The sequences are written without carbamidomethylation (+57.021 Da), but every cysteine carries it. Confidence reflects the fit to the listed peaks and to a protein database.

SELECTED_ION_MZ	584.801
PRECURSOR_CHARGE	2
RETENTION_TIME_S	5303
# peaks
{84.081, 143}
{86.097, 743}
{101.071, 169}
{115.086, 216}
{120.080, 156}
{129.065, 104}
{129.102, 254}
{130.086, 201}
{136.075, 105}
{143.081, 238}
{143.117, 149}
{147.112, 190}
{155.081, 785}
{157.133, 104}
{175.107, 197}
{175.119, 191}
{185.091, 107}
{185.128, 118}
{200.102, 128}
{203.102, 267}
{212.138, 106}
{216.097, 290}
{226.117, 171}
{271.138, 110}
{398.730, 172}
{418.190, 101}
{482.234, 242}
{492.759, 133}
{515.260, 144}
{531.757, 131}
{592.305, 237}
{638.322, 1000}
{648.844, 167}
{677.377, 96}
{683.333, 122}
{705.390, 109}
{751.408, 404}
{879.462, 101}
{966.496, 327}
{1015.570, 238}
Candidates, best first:
- TTSQIGVYSGR, probability 99%
Modified residues: none | Bond coverage: 6 of 10 | Observed mass: 1167.587 Da
Assignments: y1+ = 175.12; y4+ = 482.23; y6+ = 638.32; y7+ = 751.41; y8+ = 879.46; y9+ = 966.50; b2+ = 203.10; b4+ = 418.19; b2-H2O+ = 185.09; a2+ = 175.11; internal SQ = 216.10; imm L/I = 86.10; imm Q = 101.07; imm Y = 136.08

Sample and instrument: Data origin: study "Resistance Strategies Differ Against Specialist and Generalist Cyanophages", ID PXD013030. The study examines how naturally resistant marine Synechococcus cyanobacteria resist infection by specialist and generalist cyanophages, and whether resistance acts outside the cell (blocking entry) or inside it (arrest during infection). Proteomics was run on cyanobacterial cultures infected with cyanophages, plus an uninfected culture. Sample details: organism: Synechococcus; treatment: cyanophage infection. The protease used was trypsin. Fragmentation: HCD; instrument: Q Exactive.